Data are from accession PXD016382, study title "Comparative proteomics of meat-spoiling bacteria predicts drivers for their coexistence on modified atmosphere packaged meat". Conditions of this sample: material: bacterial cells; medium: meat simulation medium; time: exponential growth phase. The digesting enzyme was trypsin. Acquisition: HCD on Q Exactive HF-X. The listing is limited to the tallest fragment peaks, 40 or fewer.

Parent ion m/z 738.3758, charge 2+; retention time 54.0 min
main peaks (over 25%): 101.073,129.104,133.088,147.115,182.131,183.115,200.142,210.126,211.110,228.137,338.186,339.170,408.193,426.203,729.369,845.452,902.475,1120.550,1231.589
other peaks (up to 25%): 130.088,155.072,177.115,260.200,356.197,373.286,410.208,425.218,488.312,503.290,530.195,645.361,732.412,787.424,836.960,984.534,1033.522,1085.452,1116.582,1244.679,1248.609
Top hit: QVQSMGPMEDLLK (99%)
Chemical formula: C62H106N16O21S2
Monoisotopic mass: 1474.7160 Da
Explained intensity: 69%
Cleavages seen: 9 of 12
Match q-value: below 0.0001
Neutral mass: 1474.737 Da
Interpreted peaks: a1+ (101.073), y1-H2O+ (129.104), y1-NH3+ (130.088), y1+ (147.115), a2+ (200.142), b2-H2O+ (210.126), b2-NH3+ (211.110), b2+ (228.137), y2+ (260.200), b3-H2O+ (338.186), b3-NH3+ (339.170), b3+ (356.197), y3+ (373.286), b4-H2O+ (425.218), b4-NH3+ (426.203), y4+ (488.312), precursor-H2O++ (729.369), y7+ (845.452), y8+ (902.475), y9+ (1033.522), b10-H2O+ (1085.452), y10+ (1120.550), y11-NH3+ (1231.589), y11+ (1248.609)